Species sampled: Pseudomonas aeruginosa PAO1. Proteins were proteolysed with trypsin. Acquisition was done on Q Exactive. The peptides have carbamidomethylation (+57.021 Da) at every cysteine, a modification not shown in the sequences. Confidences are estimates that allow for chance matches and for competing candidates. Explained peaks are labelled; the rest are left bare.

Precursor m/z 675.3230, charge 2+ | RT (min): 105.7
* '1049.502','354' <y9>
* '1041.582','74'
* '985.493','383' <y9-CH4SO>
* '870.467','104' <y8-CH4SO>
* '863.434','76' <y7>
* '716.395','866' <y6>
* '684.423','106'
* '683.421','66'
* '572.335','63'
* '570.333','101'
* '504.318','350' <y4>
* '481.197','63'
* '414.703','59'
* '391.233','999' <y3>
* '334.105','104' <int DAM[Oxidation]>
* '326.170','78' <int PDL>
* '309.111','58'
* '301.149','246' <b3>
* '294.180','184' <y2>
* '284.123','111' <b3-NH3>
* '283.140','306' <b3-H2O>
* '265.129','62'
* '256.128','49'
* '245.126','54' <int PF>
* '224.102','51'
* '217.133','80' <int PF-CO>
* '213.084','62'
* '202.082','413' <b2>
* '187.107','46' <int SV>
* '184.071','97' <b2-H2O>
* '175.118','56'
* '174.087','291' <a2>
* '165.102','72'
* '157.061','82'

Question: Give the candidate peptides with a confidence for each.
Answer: NSVDAM[Oxidation]PDLPFK [99%]

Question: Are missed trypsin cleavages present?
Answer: No missed sites.

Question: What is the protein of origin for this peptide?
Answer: Phosphoenolpyruvate synthase (ppsA, Q02KR1), residues 471 to 482.